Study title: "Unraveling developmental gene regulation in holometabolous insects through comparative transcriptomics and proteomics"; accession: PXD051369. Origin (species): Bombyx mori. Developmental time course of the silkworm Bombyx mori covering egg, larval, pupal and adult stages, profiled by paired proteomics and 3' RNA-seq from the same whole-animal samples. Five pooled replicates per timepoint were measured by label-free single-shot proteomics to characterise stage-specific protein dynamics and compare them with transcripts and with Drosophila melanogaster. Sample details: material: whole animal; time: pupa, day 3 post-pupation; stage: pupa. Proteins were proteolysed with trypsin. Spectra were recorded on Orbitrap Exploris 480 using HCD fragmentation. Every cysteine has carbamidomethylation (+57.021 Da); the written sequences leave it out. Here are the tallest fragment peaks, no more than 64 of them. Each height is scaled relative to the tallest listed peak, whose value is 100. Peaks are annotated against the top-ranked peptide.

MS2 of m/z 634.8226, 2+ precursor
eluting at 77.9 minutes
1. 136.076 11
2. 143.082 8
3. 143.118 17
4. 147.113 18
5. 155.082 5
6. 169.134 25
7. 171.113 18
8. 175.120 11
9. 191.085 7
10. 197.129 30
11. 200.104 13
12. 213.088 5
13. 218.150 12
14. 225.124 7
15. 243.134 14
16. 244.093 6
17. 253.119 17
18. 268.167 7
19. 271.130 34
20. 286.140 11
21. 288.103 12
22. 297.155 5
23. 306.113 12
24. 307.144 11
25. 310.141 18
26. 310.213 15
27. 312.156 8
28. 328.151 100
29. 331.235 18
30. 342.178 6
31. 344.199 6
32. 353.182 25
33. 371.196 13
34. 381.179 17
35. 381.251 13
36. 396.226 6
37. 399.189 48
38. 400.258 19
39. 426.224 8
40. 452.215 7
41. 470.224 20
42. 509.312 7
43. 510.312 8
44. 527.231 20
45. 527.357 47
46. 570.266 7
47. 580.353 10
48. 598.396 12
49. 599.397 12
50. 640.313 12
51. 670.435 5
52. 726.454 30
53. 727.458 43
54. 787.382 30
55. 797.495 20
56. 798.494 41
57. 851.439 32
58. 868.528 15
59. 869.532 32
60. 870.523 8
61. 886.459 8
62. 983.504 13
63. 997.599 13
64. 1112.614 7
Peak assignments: 147.113 y1 +K; 307.144 y2 +C; 527.231 y4 +GY; 640.313 y5 +I; 787.382 y6 +F; 886.459 y7 +V; 983.504 y8 +P; 171.113 b2 +VA; 286.140 b3 +D; 143.118 a2; 136.076 imm Y
Peptide: VADPVFIGYCK - 99%
Modified residues: only the fixed ones; Calculated mass: 1267.6271 Da; Intensity explained: 15%; Bond coverage: 8 of 10; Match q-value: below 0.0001; From protein: UDP-N-acetylglucosamine diphosphorylase (101746744, A0A089PRC4); Organism: Bombyx mori